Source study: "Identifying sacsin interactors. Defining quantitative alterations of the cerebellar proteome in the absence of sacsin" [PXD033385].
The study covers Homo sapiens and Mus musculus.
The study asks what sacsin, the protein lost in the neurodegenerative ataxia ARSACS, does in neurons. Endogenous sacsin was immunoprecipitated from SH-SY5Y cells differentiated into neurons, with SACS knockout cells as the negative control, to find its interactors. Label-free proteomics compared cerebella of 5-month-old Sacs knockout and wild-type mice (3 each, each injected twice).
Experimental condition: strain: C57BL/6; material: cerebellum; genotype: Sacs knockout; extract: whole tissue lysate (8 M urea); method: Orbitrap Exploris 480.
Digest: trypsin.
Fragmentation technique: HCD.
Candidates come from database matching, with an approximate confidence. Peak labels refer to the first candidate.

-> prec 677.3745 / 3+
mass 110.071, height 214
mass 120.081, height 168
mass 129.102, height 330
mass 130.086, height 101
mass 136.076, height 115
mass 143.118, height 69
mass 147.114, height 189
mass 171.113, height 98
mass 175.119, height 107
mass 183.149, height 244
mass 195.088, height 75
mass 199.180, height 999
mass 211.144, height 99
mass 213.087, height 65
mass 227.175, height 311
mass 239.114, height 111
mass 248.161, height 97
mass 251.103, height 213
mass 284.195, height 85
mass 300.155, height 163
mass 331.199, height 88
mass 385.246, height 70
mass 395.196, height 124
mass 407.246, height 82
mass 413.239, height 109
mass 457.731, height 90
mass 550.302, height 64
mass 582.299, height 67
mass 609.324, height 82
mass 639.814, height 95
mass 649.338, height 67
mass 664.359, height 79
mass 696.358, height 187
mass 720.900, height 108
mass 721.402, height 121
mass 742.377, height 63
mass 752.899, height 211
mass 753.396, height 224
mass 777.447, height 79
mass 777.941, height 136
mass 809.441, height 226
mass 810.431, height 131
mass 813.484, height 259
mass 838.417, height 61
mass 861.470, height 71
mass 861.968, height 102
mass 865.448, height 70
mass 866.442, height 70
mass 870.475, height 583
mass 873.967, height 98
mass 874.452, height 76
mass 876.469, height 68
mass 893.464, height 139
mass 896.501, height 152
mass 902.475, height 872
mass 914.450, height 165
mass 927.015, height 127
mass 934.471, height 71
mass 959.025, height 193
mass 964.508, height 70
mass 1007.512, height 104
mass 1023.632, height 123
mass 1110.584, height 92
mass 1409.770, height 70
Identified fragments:
H immonium: 110.071
F immonium: 120.081
y1-H2O: 129.102
y1-NH3: 130.086
internal LG-CO: 143.118
y1: 147.114
internal LG: 171.113
a2: 199.180
b2: 227.175
y2: 248.161
b3: 284.195
internal LGE: 300.155
y3-CH4SO: 331.199
a4: 385.246
y3: 395.196
b4: 413.239
y9-CH4SO++: 550.302
y9++: 582.299
y5: 609.324
y10++: 639.814
y11-CH4SO++: 664.359
y11++: 696.358
y12-CH4SO++: 720.900
y12-CH4SO++ M+1: 721.402
y12++: 752.899
b13-NH3++: 753.396
y13-CH4SO++: 777.447
y13++: 809.441
y14-NH3++: 865.448
y15-CH4SO++: 870.475
y14++: 873.967
y15-H2O++: 893.464
y15++: 902.475
y16-CH4SO++: 927.015
y16++: 959.025
y8: 1007.512
b9: 1023.632
Best match: LLGELLLDRHNFTIM(ox)TK
Conf.: more likely than not
Alternatives: LLGELILDRHNFTIM(ox)TK - less likely